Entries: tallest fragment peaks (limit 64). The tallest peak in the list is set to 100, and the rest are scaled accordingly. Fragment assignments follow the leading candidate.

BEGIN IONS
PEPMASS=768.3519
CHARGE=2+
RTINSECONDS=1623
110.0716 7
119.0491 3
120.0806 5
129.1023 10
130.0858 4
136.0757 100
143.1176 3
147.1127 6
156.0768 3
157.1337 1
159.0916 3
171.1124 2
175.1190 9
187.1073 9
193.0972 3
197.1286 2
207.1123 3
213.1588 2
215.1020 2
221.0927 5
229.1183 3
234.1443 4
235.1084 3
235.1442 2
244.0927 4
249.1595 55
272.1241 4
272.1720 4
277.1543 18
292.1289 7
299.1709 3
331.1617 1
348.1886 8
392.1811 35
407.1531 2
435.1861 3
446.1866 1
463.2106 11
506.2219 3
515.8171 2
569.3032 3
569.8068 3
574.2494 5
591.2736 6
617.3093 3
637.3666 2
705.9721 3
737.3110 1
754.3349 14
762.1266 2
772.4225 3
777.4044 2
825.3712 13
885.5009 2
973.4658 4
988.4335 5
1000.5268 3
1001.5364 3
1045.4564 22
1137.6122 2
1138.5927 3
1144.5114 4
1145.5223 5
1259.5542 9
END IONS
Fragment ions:
147.1127: y1 +K
234.1443: y2 +S
348.1886: y3 +N
463.2106: y4 +D
591.2736: y5 +Q
754.3349: y6 +Y
825.3712: y7 +A
988.4335: y8 +Y
1045.4564: y9 +G
1259.5542: y11 +DV
277.1543: b2 +YL
392.1811: b3 +D
129.1023: y1-H2O
130.0858: y1-NH3
331.1617: y3-NH3
446.1866: y4-NH3
574.2494: y5-NH3
737.3110: y6-NH3
249.1595: a2
187.1073: int. DV-CO
193.0972: int. GY-CO
207.1123: int. YA-CO
215.1020: int. DV
221.0927: int. GY
229.1183: int. LD
235.1084: int. YA
244.0927: int. QD
272.1241: int. DVG
292.1289: int. YQ
407.1531: int. YQD
435.1861: int. DVGY
136.0757: immonium Y
Best candidate: YLDVGYAYQDNSK 99%
Explained intensity: 79%
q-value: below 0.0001
Neutral mass: 1534.689 Da
Stretches of unproven order: Y1-L2

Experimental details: Peptides were produced with trypsin as the protease. Analysis was carried out on Q Exactive.